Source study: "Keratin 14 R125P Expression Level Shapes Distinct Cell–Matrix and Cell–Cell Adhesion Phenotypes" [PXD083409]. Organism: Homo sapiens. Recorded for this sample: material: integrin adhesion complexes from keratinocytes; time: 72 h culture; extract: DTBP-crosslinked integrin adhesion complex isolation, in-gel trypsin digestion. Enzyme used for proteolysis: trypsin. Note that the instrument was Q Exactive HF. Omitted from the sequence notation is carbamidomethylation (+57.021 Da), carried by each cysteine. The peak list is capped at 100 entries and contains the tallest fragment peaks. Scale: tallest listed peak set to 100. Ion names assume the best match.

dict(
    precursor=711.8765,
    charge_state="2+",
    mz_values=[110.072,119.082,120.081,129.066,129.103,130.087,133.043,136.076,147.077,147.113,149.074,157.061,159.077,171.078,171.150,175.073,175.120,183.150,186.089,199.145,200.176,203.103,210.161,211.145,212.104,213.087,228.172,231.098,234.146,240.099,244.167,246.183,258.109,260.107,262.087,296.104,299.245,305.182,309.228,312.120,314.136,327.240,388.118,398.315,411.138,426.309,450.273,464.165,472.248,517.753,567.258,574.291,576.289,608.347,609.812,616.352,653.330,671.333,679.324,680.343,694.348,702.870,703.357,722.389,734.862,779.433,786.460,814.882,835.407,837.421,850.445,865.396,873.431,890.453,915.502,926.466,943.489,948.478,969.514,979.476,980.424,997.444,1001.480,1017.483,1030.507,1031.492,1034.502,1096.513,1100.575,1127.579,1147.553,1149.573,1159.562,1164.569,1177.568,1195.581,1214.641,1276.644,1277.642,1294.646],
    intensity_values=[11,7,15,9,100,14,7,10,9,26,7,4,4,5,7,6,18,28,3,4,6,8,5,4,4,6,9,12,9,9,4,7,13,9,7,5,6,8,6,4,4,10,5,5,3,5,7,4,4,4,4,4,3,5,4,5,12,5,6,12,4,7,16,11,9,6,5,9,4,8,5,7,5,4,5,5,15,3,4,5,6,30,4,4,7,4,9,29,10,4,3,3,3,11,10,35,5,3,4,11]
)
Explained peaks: 120.081 is Imm-F | 129.103 is y1-H2O | 130.087 is y1-NH3 | 133.043 is Imm-C(cam) | 147.113 is y1 | 200.176 is a2 | 210.161 is b2-H2O | 211.145 is b2-NH3 | 228.172 is b2 | 246.183 is y2 | 299.245 is a3 | 309.228 is b3-H2O | 327.240 is b3 | 398.315 is a4 | 426.309 is b4 | 450.273 is y4 | 608.347 is y6 | 702.870 is parent-H2O²⁺ | 703.357 is parent-NH3²⁺ | 722.389 is y7 | 837.421 is y8 | 980.424 is y9-NH3 | 997.444 is y9 | 1030.507 is b10 | 1096.513 is y10 | 1149.573 is a11 | 1159.562 is b11-H2O | 1177.568 is b11 | 1195.581 is y11 | 1276.644 is b12 | 1277.642 is b12+i | 1294.646 is y12
Proposed sequence: KVVVCDNGTGFVK (firm)
Precursor error: +3.3 ppm
Share of listed intensity explained: 48%
Bond coverage: 11 of 12
Protein's organism: Homo sapiens
Neutral mass: 1421.738 Da